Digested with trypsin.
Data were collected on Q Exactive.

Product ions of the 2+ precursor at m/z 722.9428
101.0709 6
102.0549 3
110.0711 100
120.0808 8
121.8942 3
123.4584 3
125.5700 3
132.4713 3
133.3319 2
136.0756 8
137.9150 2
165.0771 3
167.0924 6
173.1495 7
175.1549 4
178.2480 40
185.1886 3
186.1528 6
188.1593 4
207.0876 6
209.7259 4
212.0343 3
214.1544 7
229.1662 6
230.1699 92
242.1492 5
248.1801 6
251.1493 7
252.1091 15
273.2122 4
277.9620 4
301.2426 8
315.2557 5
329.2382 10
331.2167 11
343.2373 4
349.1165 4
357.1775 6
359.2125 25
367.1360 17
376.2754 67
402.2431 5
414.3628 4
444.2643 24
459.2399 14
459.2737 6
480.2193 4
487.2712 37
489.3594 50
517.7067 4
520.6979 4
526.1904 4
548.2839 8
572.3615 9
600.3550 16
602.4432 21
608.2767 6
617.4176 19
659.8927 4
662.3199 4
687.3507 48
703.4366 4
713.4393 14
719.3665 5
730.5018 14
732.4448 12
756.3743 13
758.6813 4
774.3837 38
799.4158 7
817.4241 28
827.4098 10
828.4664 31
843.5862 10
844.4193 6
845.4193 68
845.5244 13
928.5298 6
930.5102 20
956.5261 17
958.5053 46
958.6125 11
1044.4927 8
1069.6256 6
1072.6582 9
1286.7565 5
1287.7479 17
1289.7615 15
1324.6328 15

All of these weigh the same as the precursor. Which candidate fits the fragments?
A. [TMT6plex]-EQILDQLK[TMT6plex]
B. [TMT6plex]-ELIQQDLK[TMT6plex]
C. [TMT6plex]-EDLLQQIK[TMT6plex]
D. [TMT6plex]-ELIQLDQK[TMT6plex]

Candidate A: [TMT6plex]-EQILDQLK[TMT6plex]. b and y ions matched to peaks: 12 for A, 7 for B, 7 for C and 5 for D.

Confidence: 99%
Peaks accounted for: 376.2754 y_1; 489.3594 y_2; 617.4176 y_3; 732.4448 y_4; 845.5244 y_5; 958.6125 y_6; 359.2125 b_1; 487.2712 b_2; 600.3550 b_3; 713.4393 b_4; 828.4664 b_5; 956.5261 b_6; 331.2167 a_1; 459.2737 a_2; 572.3615 a_3; 928.5298 a_6; 357.1775 int LDQ; 101.0709 immonium Q; 102.0549 immonium E; 230.1699 cleaved tag